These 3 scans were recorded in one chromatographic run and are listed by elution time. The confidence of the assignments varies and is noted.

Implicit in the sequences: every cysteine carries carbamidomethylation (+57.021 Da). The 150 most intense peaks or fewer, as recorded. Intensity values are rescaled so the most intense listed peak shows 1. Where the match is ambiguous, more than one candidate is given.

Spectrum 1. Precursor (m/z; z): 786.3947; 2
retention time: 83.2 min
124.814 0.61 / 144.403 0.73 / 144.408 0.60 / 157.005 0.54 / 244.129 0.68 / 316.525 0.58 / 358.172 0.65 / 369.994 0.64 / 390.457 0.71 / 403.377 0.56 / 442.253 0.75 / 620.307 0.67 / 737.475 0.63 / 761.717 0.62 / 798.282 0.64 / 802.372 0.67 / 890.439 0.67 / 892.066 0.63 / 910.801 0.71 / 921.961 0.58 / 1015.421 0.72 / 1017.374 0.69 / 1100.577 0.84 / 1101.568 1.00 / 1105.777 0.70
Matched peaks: [(244.13, "b3"), (358.17, "b4"), (620.31, "y5"), (802.37, "y7-NH3"), (890.44, "y8"), (1100.58, "y10")]
Top hit: SGVNNPLAQADWATK (fairly confident)
PTMs: none
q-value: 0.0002
Neutral mass: 1570.775 Da
Stretches of unproven order: S1-V3, P6-L7, A8-A10, D11-K15

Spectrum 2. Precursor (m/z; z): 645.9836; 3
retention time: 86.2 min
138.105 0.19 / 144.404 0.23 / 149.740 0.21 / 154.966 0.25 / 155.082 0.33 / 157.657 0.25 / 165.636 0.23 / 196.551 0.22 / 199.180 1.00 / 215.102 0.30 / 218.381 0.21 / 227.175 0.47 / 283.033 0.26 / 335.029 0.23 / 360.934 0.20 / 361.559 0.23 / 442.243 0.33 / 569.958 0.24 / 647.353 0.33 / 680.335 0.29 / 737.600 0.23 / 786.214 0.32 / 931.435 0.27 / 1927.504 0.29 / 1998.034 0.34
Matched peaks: [(199.18, "a2"), (227.18, "b2"), (680.34, "y8"), (931.44, "y11")]
Top hit: IIVDTYGGWGGHGGGAFSGK (tentative)
Neutral mass: 1934.929 Da

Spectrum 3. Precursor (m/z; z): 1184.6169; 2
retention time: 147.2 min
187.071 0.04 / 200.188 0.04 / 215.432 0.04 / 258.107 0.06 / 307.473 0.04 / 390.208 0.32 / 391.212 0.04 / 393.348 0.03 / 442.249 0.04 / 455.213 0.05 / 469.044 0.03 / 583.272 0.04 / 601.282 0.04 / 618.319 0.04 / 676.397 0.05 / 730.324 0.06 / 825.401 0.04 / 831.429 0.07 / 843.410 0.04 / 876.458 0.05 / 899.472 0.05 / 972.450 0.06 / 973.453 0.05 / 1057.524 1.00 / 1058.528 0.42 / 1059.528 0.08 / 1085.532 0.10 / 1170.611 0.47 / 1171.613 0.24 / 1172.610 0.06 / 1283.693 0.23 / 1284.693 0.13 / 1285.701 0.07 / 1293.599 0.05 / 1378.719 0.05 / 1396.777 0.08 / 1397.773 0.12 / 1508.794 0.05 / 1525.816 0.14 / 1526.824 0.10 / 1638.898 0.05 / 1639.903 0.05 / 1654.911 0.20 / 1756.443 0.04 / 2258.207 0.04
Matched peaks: [(187.07, "b2"), (258.11, "b3"), (390.21, "y4"), (391.21, "y4 M+1"), (583.27, "b6-H2O"), (601.28, "b6"), (618.32, "y6"), (730.32, "b7"), (825.40, "b8-H2O"), (831.43, "y8"), (843.41, "b8"), (972.45, "b9"), (973.45, "b9 M+1"), (1057.52, "y10"), (1058.53, "y10 M+1"), (1059.53, "y10 M+2"), (1085.53, "b10"), (1170.61, "y11"), (1171.61, "y11 M+1"), (1172.61, "y11 M+2"), (1283.69, "y12"), (1284.69, "y12 M+1"), (1285.70, "y12 M+2"), (1396.78, "y13"), (1397.77, "y13 M+1"), (1508.79, "y14-NH3"), (1525.82, "y14"), (1526.82, "y14 M+1"), (1638.90, "y15"), (1639.90, "y15 M+1")]
Top hit: GEALTEEIELLLPENVIDGSAR (confident)
PTMs: none
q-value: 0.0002
Neutral mass: 2367.219 Da
Stretches of unproven order: G1-E2, L4-E6, P13-E14, N15-V16, I17-D18, G19-R22

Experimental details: Source organism: Sparus aurata. Protease for the digest: trypsin. Measured on Q Exactive.